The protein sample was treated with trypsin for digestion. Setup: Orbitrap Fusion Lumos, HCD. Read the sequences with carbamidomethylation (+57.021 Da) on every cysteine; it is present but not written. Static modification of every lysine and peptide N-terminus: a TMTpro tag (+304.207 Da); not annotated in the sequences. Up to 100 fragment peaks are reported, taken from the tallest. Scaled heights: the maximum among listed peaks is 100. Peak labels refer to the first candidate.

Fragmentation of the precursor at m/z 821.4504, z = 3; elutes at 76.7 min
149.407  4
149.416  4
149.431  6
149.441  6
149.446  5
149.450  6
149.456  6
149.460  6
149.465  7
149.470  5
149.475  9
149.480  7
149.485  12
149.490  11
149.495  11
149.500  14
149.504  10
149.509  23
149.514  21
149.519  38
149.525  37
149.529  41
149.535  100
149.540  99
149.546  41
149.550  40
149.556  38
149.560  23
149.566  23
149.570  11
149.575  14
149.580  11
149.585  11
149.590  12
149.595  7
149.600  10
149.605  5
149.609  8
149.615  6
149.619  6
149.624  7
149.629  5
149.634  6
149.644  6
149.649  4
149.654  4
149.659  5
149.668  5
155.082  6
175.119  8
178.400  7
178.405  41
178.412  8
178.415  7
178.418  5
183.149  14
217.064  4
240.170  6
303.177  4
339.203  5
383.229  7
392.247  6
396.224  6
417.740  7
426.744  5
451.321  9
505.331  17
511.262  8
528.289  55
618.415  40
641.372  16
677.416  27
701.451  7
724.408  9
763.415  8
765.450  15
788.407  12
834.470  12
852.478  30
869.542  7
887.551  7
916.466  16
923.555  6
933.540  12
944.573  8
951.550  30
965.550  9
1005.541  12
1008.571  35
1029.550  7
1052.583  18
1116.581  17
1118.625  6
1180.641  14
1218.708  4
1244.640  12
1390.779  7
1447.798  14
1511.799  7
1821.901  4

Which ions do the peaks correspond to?
y1 = 175.119, y2 = 303.177, int PIQ = 339.203, b1 = 392.247, int GPIQ = 396.224, b2 = 505.331, y4-NH3 = 511.262, y4 = 528.289, b3 = 618.415, y5 = 641.372, b4-CH4SO = 701.451, y6-CH4SO = 724.408, b4 = 765.450, y6 = 788.407, b5-H2O = 834.470, b5 = 852.478, b6-CH4SO = 887.551, y7 = 916.466, a6 = 923.555, b6-H2O = 933.540, b7-CH4SO = 944.573, b6 = 951.550, y8-CH4SO = 965.550, b7 = 1008.571, y8 = 1029.550, y9-CH4SO = 1052.583, y9 = 1116.581, y10-CH4SO = 1180.641, b9 = 1218.708, y10 = 1244.640, y12-CH4SO = 1390.779, y13-CH4SO = 1447.798, y13 = 1511.799

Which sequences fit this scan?
SLLM[Oxidation]SVGPIQSLQM[Oxidation]LPQQR, 99%

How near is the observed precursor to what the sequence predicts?
The theoretical value, m/z 821.4525, yields a relative error of -2.6 ppm.